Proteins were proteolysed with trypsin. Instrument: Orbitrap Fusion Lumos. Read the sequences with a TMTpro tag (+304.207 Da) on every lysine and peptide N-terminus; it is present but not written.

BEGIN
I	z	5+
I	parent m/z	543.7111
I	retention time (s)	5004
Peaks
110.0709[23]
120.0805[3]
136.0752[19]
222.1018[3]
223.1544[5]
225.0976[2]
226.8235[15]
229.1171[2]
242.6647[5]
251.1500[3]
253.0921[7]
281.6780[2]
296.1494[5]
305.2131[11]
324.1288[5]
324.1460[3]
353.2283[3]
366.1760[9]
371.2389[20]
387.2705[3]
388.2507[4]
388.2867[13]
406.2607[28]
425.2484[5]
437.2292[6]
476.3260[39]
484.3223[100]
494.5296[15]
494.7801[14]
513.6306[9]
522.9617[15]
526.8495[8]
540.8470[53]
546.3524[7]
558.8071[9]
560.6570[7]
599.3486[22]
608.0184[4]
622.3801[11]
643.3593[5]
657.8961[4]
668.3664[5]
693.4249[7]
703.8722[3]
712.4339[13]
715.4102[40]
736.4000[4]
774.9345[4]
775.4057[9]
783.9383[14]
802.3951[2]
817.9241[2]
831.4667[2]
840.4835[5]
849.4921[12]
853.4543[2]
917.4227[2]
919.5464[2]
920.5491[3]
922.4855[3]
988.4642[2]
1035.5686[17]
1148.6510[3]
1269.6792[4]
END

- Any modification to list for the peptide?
  No, nothing to report.

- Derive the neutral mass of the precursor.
  The m/z less the proton mass (1.00728), all multiplied by 5, is 2713.519 Da.

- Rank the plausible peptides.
    TIKEYADHIWHIDPVRL [99%]

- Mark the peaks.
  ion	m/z
immonium H	110.07
immonium Y	136.08
int. HI-CO	223.15
int. DH-CO	225.10
int. ID	229.12
y4++	242.66
int. HI	251.15
int. DH	253.09
int. WH-CO	296.15
whole tag	305.21
int. ADH	324.13
int. WH	324.15
int. PVR	353.23
int. DHI	366.18
y3	387.27
b1	406.26
y7++	425.25
int. HIW	437.23
b3++	476.33
y4	484.32
b8+++	522.96
b4++	540.85
b9+++	560.66
y5	599.35
b5++	622.38
y10++	643.36
b6++	657.90
b11+++	668.37
y6	712.43
b7++	715.41
b8-H2O++	774.93
b8++	783.94
y13++	817.92
b9++	840.48
y7	849.49
y8	1035.57
y9	1148.65

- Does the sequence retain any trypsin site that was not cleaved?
  Missed cleavage count: 2; located after K3 and R16.

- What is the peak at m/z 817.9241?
  The annotation at m/z 817.9241 is y13++, which stands for the last 13 residues (YADHIWHIDPVRL), charge 2+.

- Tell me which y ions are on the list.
  y3, y4, y5, y6, y7, y8, y9, y10 and y13.